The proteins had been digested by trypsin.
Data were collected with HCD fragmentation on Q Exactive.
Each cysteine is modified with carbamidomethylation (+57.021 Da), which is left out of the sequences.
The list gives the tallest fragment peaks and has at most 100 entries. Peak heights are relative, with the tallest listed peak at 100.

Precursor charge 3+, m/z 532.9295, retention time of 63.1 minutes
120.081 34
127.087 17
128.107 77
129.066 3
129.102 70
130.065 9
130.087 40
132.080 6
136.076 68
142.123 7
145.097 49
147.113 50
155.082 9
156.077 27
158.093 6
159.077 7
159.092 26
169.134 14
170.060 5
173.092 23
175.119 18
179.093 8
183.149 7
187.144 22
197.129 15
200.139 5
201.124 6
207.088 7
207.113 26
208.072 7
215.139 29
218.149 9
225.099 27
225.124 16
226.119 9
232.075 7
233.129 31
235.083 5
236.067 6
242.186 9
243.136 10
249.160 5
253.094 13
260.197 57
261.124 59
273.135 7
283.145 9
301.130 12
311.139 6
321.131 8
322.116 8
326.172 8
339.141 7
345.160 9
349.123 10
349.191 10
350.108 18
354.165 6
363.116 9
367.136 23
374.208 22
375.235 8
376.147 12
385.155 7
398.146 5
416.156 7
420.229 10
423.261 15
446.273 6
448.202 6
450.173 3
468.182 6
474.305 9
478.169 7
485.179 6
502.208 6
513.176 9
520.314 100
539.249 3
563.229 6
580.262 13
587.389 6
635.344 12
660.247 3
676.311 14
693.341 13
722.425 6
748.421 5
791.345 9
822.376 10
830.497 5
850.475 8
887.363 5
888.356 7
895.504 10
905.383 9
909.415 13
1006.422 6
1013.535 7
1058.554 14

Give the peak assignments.
120.081 immonium F, 129.102 y1-H2O, 130.087 y1-NH3, 136.076 immonium Y, 145.097 a2, 147.113 y1, 155.082 b2-H2O, 173.092 b2, 242.186 y2-H2O, 260.197 y2, 326.172 internal IDP, 367.136 internal NDH, 374.208 internal PYL, 416.156 internal DHY, 423.261 y3, 448.202 internal HYF, 468.182 internal TNDH, 520.314 y4, 539.249 internal YFID, 563.229 internal DHYF, 635.344 y5, 748.421 y6, 1058.554 y8

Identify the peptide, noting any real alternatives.
ATNDHYFIDPYLK
How sure: very high
Next best: nothing close